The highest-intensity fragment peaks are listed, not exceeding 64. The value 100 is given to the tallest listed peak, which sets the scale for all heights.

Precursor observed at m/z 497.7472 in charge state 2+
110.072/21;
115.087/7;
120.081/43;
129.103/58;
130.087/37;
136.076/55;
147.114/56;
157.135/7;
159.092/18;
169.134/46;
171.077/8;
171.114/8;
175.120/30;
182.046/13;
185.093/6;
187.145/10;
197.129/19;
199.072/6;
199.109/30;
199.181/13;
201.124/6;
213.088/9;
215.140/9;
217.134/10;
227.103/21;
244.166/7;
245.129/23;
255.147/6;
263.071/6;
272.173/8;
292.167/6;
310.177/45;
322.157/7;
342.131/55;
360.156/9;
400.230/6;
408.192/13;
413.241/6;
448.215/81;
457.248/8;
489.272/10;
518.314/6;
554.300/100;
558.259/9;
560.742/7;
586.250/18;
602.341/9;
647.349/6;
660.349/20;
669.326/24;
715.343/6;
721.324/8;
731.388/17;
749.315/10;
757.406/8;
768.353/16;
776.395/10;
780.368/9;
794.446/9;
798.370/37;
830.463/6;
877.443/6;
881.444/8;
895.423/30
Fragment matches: 554.300: y4+, 448.215: y7++, 129.103: y1-H2O+, 147.114: y1+, 342.131: int PED, 136.076: imm(Y), 169.134: a2+, 310.177: y2+, 120.081: imm(F), 130.087: y1-NH3+, 798.370: y6+, 199.109: int PE-CO, 895.423: y7+, 669.326: y5+, 245.129: int PF, 227.103: int PE, 197.129: b2+, 586.250: int PEDPF, 408.192: int PFY, 749.315: int PEDPFY, 217.134: int PF-CO, 213.088: int DP, 360.156: int DPF, 457.248: y3+, 292.167: y2-H2O+, 185.093: int DP-CO
ID: VPEDPFYK 0.99
Modified residues: none; Theoretical neutral mass: 993.4807 Da; Matched intensity: 70%; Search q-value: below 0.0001; Measured neutral mass: 993.480 Da

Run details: Digestion of the proteins employed trypsin. Fragmentation = HCD.